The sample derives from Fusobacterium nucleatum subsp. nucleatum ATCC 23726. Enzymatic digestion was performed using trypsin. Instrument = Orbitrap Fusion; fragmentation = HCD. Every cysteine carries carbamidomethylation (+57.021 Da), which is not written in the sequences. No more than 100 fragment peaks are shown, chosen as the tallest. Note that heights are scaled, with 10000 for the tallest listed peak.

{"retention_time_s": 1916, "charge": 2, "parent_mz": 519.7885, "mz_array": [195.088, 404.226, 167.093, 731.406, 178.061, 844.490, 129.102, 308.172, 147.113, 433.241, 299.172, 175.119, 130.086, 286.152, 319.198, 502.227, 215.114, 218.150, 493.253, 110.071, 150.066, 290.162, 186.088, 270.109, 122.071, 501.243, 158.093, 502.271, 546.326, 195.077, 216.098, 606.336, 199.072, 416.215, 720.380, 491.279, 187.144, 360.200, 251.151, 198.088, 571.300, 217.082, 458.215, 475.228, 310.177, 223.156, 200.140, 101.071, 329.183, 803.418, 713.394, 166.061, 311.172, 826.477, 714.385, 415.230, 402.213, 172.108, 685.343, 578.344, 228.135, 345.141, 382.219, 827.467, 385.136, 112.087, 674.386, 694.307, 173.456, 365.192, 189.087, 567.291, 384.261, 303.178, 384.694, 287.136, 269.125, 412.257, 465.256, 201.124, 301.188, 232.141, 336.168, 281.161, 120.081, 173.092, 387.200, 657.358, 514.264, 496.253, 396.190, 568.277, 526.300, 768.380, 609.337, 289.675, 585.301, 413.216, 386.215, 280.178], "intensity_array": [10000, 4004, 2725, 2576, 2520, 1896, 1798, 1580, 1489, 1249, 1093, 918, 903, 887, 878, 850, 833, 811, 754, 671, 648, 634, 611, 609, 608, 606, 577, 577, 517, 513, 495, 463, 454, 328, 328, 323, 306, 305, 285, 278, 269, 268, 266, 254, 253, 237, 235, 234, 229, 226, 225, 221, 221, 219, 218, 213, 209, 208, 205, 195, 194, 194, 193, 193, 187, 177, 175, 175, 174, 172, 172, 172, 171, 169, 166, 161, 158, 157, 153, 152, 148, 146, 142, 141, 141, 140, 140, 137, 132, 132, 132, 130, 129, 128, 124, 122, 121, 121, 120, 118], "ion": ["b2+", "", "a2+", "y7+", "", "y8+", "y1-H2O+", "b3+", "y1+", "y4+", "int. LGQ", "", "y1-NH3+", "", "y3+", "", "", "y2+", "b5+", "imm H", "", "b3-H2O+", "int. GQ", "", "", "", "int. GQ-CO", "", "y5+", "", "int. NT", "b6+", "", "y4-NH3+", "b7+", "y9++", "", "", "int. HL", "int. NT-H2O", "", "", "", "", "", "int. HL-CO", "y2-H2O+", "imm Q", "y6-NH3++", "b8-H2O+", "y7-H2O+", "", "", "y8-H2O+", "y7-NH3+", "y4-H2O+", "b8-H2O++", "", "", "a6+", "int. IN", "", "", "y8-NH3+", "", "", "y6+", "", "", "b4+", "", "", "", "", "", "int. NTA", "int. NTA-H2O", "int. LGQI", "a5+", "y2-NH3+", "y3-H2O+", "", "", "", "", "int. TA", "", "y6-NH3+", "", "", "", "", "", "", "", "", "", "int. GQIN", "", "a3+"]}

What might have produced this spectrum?
GHLGQINTAK
Match probability: 99%

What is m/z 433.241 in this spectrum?
Ion y4+ is the peak at m/z 433.241: the last 4 residues (NTAK), charge 1+.

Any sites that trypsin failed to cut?
The peptide contains none.

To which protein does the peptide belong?
Histidine ammonia-lyase 1 (hutH1, Q8RFC2), residues 251 to 260.

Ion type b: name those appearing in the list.
b2, b3, b4, b5, b6 and b7.